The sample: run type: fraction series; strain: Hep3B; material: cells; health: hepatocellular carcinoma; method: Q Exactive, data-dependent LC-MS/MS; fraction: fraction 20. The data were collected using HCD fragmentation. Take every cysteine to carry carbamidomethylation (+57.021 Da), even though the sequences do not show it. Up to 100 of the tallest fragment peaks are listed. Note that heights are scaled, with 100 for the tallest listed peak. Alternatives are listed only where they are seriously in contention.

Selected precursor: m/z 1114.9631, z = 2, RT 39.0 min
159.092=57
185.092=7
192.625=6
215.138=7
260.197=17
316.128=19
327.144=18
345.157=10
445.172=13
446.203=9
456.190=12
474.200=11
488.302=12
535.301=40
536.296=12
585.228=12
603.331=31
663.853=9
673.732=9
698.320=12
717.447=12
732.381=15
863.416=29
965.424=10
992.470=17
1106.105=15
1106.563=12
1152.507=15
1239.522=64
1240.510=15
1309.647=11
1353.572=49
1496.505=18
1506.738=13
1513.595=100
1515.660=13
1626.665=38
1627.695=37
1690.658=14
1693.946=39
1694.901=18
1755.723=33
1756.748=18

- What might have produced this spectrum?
  GTWEELCNSCEMEN(deam)EVLK
Confidence: 0.99
Close rivals: -

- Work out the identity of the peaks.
  * 1513.595 = y12
* 1239.522 = y10
* 159.092 = imm W
* 1353.572 = y11
* 1626.665 = y13
* 1755.723 = y14
* 603.331 = y5
* 863.416 = y7
* 316.128 = int WE
* 327.144 = b3-18
* 260.197 = y2
* 992.470 = y8
* 732.381 = y6
* 1152.507 = y9
* 445.172 = int WEE
* 488.302 = y4
* 585.228 = b5-18
* 456.190 = b4-18
* 698.320 = b6-18
* 474.200 = b4
* 345.157 = b3
* 446.203 = a4